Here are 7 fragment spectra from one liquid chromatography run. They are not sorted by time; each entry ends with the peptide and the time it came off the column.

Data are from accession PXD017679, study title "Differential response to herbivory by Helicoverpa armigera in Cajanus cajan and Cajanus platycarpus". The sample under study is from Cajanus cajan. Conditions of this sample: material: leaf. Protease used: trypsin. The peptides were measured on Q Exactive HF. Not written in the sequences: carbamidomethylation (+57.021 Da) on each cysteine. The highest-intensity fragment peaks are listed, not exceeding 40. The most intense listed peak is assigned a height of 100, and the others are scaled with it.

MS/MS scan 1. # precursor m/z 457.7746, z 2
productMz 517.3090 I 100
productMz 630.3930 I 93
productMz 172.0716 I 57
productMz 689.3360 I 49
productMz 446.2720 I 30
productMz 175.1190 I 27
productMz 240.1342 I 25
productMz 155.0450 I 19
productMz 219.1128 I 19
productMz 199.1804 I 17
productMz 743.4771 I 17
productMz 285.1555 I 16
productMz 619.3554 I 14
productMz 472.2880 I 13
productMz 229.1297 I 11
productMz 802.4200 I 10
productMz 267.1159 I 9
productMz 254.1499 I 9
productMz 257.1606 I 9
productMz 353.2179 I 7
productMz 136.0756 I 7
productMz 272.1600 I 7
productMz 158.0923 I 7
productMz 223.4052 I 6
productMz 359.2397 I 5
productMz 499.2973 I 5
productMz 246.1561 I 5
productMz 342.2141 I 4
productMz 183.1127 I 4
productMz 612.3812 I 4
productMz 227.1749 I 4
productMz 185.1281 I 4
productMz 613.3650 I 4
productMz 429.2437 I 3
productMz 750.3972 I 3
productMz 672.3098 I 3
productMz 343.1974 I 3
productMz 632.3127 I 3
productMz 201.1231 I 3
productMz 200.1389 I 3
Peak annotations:
ion	m/z
y1 +R	175.1190
y2 +A	246.1561
y3 +L	359.2397
y4 +S	446.2720
y5 +A	517.3090
y6 +L	630.3930
y7 +I	743.4771
b2 +GN	172.0716
b3 +I	285.1555
y1-NH3	158.0923
y2-NH3	229.1297
y3-NH3	342.2141
y4-NH3	429.2437
y5-H2O	499.2973
y6-H2O	612.3812
y6-NH3	613.3650
b2-NH3	155.0450
a3	257.1606
internal-SL-H2O	183.1127
internal-LA	185.1281
internal-IL-CO	199.1804
internal-SL	201.1231
internal-IL	227.1749
internal-LAS-H2O	254.1499
internal-LAS	272.1600
internal-ASLA	343.1974
Top candidate: GNILASLAR
Confidence: 0.99
Could also be: nothing close
RT: 70.5 min

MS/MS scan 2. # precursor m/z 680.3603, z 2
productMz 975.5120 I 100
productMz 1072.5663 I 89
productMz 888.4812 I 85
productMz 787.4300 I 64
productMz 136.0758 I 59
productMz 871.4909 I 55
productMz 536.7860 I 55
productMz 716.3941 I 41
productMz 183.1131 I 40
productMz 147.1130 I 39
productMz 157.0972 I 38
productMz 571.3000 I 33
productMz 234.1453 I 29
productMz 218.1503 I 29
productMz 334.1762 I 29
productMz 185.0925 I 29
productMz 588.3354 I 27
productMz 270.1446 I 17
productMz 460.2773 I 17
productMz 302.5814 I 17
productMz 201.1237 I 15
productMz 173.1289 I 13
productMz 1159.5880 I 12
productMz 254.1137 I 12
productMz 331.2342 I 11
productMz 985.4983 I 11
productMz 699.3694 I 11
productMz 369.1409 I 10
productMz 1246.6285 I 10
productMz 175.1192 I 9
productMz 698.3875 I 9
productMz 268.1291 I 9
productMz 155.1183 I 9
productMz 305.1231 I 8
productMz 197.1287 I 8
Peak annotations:
ion	m/z
y1 +K	147.1130
y2 +A	218.1503
y3 +L	331.2342
y4 +E	460.2773
y5 +Q	588.3354
y6 +Q	716.3941
y7 +A	787.4300
y8 +T	888.4812
y9 +S	975.5120
y10 +P	1072.5663
y10++	536.7860
y11 +S	1159.5880
y12 +S	1246.6285
b2 +LS	201.1237
y6-H2O	698.3875
y6-NH3	699.3694
b2-H2O	183.1131
b3-H2O	270.1446
a2	173.1289
internal-SP-CO	157.0972
internal-SP	185.0925
Top candidate: LSSPSTAQQELAK
Confidence: 0.99
Could also be: nothing close
RT: 40.1 min

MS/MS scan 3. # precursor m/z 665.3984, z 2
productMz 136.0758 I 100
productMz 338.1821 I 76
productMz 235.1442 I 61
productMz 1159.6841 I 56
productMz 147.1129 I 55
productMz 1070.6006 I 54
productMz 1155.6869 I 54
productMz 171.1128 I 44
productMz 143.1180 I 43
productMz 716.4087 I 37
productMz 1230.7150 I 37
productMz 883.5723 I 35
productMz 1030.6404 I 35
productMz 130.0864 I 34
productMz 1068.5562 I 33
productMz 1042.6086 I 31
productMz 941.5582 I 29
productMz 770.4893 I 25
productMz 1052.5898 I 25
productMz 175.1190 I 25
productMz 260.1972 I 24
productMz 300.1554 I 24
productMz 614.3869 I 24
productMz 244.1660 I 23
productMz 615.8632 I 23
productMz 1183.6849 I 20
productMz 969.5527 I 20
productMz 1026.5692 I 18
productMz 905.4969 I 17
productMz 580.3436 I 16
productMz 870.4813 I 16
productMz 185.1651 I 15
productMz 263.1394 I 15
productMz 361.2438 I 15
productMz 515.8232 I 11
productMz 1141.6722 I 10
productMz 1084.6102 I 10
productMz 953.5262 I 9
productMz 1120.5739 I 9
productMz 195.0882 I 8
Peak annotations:
ion	m/z
y1 +K	147.1129
y2 +L	260.1972
y3 +T	361.2438
y6 +PGV	614.3869
y7 +R	770.4893
y8 +L	883.5723
y9 +F	1030.6404
y9++	515.8232
y10 +E	1159.6841
y10++	580.3436
y11 +A	1230.7150
y11++	615.8632
b2 +VA	171.1128
b3 +E	300.1554
b6 +FLR	716.4087
b8 +PG	870.4813
b9 +V	969.5527
b10 +T	1070.6006
b11 +L	1183.6849
y1-NH3	130.0864
y10-H2O	1141.6722
b10-H2O	1052.5898
a2	143.1180
a9	941.5582
a10	1042.6086
a11	1155.6869
Top candidate: VAEFLRPGVTLK
Confidence: 0.99
Could also be: nothing close
RT: 66.1 min

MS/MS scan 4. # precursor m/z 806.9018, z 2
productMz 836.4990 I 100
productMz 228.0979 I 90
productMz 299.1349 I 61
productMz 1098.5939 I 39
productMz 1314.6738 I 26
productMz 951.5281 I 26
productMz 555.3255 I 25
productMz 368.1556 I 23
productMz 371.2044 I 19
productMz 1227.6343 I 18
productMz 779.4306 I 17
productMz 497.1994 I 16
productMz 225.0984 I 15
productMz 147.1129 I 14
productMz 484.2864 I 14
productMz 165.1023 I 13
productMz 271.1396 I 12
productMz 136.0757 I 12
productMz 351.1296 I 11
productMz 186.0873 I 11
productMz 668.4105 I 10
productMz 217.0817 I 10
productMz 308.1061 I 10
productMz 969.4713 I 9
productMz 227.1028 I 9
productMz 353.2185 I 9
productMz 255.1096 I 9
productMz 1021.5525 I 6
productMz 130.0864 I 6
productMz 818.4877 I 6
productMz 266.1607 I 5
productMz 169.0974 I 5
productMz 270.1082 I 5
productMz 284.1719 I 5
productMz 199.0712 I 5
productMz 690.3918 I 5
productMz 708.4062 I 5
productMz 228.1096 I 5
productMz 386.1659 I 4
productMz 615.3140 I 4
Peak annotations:
ion	m/z
y1 +K	147.1129
y2 +H	284.1719
y3 +S	371.2044
y4 +L	484.2864
y5 +A	555.3255
y6 +L	668.4105
y8 +PA	836.4990
y9 +D	951.5281
y10 +F	1098.5939
y11 +E	1227.6343
y12 +S	1314.6738
b2 +(+42.01)-AN	228.0979
b3 +A	299.1349
b4 +S	386.1659
y1-NH3	130.0864
y2-H2O	266.1607
y8-H2O	818.4877
b4-H2O	368.1556
b5-H2O	497.1994
a3	271.1396
internal-PA	169.0974
internal-NA	186.0873
internal-SE-H2O	199.0712
internal-SE	217.0817
internal-SH	225.0984
internal-PALA	353.2185
Top candidate: (+42.01)-ANASEFDPALALSHK
Confidence: 0.99
Could also be: nothing close
RT: 80.1 min

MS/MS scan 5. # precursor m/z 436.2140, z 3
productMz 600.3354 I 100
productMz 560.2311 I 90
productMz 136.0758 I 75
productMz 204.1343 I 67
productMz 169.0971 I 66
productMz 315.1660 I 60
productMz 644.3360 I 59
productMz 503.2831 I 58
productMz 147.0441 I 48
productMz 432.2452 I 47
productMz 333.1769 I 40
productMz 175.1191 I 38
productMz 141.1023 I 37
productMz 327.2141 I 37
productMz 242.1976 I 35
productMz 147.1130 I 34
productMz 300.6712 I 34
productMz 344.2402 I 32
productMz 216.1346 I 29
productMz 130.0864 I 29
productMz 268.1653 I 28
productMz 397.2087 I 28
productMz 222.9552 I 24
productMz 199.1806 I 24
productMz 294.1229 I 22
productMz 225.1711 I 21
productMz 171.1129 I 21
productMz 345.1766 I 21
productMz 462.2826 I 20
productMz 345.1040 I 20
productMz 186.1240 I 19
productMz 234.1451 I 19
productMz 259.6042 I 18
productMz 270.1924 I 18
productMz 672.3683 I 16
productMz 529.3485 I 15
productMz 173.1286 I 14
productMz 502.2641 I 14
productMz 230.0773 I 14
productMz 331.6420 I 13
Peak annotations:
ion	m/z
y1 +K	147.1130
y2 +G	204.1343
y3 +E	333.1769
y4 +V	432.2452
y5 +A	503.2831
y6 +P	600.3354
y6++	300.6712
b2 +SK	216.1346
b5 +DND	560.2311
y1-NH3	130.0864
y2-H2O	186.1240
y3-H2O	315.1660
internal-PA-CO	141.1023
internal-PA	169.0971
internal-AV	171.1129
internal-DN	230.0773
internal-PAV	268.1653
internal-DND	345.1040
internal-PAVE	397.2087
Top candidate: SKDNDFPAVEGK
Confidence: 0.99
Could also be: nothing close
RT: 37.0 min

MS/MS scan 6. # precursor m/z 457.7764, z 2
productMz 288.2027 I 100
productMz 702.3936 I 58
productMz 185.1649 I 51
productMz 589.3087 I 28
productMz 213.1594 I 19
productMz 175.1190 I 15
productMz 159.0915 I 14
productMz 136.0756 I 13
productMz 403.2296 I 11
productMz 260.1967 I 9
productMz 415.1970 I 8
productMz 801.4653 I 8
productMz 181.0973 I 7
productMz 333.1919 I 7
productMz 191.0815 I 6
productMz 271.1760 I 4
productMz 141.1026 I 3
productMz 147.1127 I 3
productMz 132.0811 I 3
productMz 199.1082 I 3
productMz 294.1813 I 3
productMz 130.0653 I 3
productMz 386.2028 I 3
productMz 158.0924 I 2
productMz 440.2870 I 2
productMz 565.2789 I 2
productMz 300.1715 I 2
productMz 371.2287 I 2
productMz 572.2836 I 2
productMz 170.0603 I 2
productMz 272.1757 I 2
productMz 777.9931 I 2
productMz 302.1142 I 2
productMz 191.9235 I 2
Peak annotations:
ion	m/z
y1 +R	175.1190
y2 +L	288.2027
y3 +D	403.2296
y4 +W	589.3087
y5 +L	702.3936
y6 +V	801.4653
b2 +LV	213.1594
y1-NH3	158.0924
y2-NH3	271.1760
y3-NH3	386.2028
y4-NH3	572.2836
a2	185.1649
internal-LW-CO	272.1757
internal-LW	300.1715
internal-WD	302.1142
internal-LWD	415.1970
immonium W	159.0915
Top candidate: LVLWDLR
Confidence: 0.99
Could also be: nothing close
RT: 85.5 min

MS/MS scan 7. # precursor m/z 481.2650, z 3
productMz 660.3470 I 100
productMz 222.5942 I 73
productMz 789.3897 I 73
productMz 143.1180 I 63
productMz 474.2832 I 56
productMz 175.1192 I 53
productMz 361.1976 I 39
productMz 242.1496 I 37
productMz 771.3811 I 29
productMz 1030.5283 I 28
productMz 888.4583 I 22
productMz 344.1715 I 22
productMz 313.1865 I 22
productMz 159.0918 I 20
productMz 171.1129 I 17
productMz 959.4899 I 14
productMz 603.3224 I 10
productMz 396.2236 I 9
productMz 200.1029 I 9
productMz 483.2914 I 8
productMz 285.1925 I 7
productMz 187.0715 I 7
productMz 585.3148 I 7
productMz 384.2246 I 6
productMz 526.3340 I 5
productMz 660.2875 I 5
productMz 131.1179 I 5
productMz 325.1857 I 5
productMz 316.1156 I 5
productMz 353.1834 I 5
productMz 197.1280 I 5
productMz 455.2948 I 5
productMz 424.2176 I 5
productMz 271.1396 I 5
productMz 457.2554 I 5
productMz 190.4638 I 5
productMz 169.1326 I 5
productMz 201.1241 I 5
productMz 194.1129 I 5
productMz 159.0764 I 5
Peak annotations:
ion	m/z
y1 +R	175.1192
y2 +W	361.1976
y3 +L	474.2832
y4 +E	603.3224
y5 +G	660.3470
y6 +E	789.3897
y7 +V	888.4583
y8 +A	959.4899
y9 +A	1030.5283
b2 +GI	171.1129
b5 +LQA	483.2914
y2-NH3	344.1715
y3-NH3	457.2554
y4-H2O	585.3148
y6-H2O	771.3811
a2	143.1180
a5	455.2948
internal-EG-CO	159.0764
internal-EG	187.0715
internal-QA	200.1029
internal-LQ	242.1496
internal-QAA	271.1396
internal-LQA	313.1865
internal-EGE	316.1156
internal-LQAA	384.2246
immonium W	159.0918
Top candidate: GILQAAVEGELWR
Confidence: 0.99
Could also be: nothing close
RT: 98.8 min